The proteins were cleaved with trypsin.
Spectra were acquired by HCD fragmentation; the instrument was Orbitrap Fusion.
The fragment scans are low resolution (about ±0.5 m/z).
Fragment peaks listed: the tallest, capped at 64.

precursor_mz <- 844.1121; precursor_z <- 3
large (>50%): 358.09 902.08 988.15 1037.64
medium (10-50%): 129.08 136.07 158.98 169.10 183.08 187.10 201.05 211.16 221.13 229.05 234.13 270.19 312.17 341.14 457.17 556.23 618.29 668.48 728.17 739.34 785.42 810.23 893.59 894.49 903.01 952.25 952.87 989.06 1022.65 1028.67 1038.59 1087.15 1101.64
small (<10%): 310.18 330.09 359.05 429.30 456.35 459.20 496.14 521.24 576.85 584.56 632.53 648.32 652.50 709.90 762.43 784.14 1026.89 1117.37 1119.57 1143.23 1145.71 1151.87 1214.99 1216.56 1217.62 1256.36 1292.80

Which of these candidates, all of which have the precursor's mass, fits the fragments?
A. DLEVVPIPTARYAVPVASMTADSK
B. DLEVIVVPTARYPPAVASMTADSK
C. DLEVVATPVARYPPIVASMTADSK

Answer: C
Looking at matched b and y ions, we get 15 for A, 11 for B and 19 for C.

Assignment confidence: 0.99
Ions assigned: {"234.13": "y2", "521.24": "y5", "739.34": "y7", "810.23": "y8", "1119.57": "y11", "1216.56": "y12", "902.08": "y17++", "952.25": "y18++", "988.15": "y19++", "1037.64": "y20++", "1087.15": "y21++", "1151.87": "y22++", "229.05": "b2", "358.09": "b3", "457.17": "b4", "556.23": "b5", "129.08": "y1-H2O", "1028.67": "y20-H2O++", "201.05": "a2", "330.09": "a3", "136.07": "immonium Y", "359.05": "b3 M+1"}